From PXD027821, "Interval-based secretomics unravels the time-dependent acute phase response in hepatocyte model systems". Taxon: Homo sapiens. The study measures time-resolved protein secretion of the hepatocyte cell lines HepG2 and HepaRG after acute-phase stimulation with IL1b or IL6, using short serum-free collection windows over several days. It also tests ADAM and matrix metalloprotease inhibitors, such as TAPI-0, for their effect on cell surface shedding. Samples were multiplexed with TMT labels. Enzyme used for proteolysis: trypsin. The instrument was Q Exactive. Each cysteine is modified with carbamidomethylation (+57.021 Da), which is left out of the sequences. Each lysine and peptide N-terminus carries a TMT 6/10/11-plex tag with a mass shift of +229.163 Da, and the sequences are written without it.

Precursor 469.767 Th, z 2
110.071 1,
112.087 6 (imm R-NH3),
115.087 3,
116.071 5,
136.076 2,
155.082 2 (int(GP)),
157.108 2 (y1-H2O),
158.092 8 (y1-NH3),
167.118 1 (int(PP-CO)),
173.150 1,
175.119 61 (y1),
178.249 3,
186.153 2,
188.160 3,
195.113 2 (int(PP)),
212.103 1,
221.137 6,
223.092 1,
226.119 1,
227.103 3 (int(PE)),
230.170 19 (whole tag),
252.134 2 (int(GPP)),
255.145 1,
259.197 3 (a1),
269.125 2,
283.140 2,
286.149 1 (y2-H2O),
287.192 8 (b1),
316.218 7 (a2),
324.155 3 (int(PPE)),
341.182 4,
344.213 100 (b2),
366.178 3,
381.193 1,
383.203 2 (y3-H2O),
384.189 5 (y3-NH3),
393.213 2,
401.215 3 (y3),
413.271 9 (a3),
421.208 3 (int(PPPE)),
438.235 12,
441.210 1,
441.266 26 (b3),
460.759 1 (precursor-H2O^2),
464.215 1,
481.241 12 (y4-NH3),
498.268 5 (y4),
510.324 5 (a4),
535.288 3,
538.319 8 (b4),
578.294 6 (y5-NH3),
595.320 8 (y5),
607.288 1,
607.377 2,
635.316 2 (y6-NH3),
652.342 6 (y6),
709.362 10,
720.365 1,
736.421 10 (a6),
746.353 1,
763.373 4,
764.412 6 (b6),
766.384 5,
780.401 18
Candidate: GGPPPER
Reliability: firm, 98%
Modified residues: only the fixed ones
Monoisotopic mass: 937.5184 Da
Share of listed intensity explained: 77%
Protein: Staphylococcal nuclease domain-containing protein 1 (SND1, Q7KZF4)
Location: 41-47
Neutral mass: 937.519 Da
Order not shown by the fragments: P5-E6